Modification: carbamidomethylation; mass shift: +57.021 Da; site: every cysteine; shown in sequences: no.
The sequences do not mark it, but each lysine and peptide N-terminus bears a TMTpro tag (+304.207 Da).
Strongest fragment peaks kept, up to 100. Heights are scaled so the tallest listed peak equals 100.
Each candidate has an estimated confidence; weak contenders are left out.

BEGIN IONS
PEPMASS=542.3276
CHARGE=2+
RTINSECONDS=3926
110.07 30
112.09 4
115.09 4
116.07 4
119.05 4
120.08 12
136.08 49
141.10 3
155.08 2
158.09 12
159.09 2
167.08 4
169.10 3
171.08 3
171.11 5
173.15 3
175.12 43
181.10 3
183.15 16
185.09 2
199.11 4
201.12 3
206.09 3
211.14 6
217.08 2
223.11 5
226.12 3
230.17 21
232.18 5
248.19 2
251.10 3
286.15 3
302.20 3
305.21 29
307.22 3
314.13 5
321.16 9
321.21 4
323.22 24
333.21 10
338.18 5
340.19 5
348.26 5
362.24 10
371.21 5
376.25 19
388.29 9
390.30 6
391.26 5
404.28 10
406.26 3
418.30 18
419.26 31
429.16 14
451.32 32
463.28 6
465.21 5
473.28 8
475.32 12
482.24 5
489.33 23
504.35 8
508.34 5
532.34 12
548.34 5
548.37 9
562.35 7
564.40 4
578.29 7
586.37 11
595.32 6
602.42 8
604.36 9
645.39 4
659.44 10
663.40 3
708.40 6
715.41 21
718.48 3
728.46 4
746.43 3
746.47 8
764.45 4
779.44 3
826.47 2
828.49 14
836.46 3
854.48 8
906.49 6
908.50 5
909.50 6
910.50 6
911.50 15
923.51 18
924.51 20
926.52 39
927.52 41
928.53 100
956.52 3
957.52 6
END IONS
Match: AILGSYR
Match confidence: secure, 99%
Elemental formula: C43[13C]7H83N11[15N]2O13
Monoisotopic mass: 1082.6409 Da
Precursor error: -0.2 ppm
Matched intensity: 25%
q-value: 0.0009
Source protein: Protein capicua homolog (Cic, Q924A2)
Organism: Mus musculus
Measured neutral mass: 1082.641 Da
Order not fixed by the main ion series: none
Peak identities:
112.09 → immonium R-NH3
136.08 → immonium Y
158.09 → y1-NH3
175.12 → y1
305.21 → whole tag
321.16 → y2-NH3
338.18 → y2
348.26 → a1
376.25 → b1
465.21 → y4-NH3
482.24 → y4
489.33 → b2
578.29 → y5-NH3
595.32 → y5
602.42 → b3
659.44 → b4
708.40 → y6
718.48 → a5
728.46 → b5-H2O
746.47 → b5

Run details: The analysed material came from Mus musculus. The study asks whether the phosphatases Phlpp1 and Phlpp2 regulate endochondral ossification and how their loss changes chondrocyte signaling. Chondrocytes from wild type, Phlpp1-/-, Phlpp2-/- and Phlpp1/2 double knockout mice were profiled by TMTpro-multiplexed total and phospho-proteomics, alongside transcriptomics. The sample: material: chondrocytes; extract: total protein (unenriched); fraction: 01. Cleavage enzyme: trypsin. Instrument = Orbitrap Fusion Lumos.